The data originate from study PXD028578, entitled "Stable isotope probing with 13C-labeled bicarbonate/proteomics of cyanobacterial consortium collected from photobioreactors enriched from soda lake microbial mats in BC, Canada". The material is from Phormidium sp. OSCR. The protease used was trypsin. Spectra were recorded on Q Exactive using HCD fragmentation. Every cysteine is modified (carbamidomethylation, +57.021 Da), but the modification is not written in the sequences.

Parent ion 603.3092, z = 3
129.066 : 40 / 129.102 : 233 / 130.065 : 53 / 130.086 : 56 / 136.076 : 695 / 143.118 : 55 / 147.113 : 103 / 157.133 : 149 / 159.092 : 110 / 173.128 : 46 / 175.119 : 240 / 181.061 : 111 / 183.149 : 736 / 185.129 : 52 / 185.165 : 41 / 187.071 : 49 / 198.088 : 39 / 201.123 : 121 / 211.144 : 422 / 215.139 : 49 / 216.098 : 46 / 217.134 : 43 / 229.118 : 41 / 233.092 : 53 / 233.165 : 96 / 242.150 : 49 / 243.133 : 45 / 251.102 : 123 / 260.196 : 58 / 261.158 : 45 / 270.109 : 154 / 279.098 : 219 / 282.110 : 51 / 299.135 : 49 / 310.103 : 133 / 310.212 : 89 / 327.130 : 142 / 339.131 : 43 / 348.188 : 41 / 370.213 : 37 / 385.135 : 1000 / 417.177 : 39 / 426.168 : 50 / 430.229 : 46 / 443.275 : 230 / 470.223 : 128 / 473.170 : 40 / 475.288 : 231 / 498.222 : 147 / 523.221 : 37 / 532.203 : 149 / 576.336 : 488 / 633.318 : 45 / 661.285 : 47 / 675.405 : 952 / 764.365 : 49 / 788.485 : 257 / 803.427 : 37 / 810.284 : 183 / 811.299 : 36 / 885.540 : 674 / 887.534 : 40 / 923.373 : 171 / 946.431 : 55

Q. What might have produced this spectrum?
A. YDFPGDDIPIVTGSALK
Match confidence: almost certain, 99%
Not ruled out: none

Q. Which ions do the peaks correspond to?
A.
ion	m/z
y1-H2O	129.102
y1-NH3	130.086
immonium Y	136.076
y1	147.113
int(AL-CO)	157.133
int(IP-CO)	183.149
int(AL)	185.129
int(GSA-H2O)	198.088
y4-NH3++	201.123
int(IP)	211.144
int(GSA)	216.098
int(DI)	229.118
a2	251.102
y2	260.196
int(PGD)	270.109
b2	279.098
int(PIV)	310.212
int(PGDD)	385.135
int(DFPG)	417.177
b3	426.168
y9++	443.275
y5	475.288
int(PGDDI)	498.222
b4	523.221
y6	576.336
y7	675.405
y8	788.485
b7	810.284
y9	885.540
b8	923.373

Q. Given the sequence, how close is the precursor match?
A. Taking 603.3086 as the calculated m/z, the error equals +1.0 ppm.

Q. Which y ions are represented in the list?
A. y1, y2, y5, y6, y7, y8 and y9.

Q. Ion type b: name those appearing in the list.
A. b2, b3, b4, b7 and b8.